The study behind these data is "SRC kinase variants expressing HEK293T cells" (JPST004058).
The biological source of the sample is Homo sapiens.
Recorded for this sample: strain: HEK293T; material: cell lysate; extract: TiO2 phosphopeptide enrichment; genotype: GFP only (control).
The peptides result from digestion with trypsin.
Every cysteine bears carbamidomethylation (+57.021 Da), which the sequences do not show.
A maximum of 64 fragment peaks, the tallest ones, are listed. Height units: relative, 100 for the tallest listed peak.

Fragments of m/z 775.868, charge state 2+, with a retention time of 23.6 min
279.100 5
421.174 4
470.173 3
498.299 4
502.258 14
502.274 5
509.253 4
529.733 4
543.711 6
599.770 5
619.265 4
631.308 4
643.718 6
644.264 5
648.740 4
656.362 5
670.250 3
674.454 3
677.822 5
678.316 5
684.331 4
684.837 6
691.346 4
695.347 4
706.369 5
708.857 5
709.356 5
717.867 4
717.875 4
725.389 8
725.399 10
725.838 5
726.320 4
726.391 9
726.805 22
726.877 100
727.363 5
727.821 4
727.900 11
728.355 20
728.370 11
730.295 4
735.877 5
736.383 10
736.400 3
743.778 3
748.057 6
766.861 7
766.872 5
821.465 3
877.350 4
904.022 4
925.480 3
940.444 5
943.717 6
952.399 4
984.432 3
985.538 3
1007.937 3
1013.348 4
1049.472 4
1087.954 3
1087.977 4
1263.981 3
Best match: LRLDTGS[Phospho]PEPETR
Confidence: strong
Runners-up: -
Matched intensity: 39%
Species: Homo sapiens
Residues whose order the peaks leave open: L1-D4, T5-G6, P10-R13
Ions assigned: 502.258 y4, 631.308 y5, 728.355 y6, 498.299 b4, 656.362 b6, 1049.472 b9, 877.350 y7-18, 725.399 b7-98, 726.877 p-98^2+, 766.861 p-18^2+